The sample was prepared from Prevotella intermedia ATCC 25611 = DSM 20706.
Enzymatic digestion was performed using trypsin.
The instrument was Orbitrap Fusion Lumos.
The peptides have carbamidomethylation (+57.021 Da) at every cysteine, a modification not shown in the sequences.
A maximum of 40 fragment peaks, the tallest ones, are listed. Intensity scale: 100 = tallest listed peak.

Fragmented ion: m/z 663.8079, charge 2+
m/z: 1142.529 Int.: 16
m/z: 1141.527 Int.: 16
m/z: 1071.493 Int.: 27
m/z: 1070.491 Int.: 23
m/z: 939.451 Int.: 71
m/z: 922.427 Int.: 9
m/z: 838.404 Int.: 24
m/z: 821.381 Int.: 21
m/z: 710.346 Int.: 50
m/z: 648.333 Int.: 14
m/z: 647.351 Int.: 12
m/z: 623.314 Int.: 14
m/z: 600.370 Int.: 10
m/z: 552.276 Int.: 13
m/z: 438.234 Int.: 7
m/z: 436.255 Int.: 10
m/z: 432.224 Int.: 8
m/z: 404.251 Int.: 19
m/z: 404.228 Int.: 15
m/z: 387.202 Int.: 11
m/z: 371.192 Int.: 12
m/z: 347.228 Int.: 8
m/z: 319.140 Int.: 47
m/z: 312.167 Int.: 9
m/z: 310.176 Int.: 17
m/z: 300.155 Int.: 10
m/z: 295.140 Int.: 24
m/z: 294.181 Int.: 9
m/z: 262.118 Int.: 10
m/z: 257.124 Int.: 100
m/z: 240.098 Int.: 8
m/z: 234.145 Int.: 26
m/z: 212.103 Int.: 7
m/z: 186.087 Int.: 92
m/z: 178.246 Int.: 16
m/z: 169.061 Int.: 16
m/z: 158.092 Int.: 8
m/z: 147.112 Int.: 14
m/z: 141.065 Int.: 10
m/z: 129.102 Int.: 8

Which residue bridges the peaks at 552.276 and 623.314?
A residue mass of 71.037, that of alanine (A), matches the observed gap of 71.038.

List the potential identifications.
ANAMTQSANQYK
P(correct): 0.99
Not ruled out: none in contention

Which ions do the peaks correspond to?
147.112 is y1; 310.176 is y2; 438.234 is y3; 552.276 is y4; 623.314 is y5; 710.346 is y6; 838.404 is y7; 939.451 is y8; 1070.491 is y9; 1141.527 is y10; 186.087 is b2; 257.124 is b3; 129.102 is y1-H2O; 821.381 is y7-NH3; 922.427 is y8-NH3; 169.061 is b2-NH3; 240.098 is b3-NH3; 158.092 is a2; 1071.493 is y9 iso1; 1142.529 is y10 iso1

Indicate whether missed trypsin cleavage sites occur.
Zero.

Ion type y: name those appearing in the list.
y1, y2, y3, y4, y5, y6, y7, y8, y9 and y10.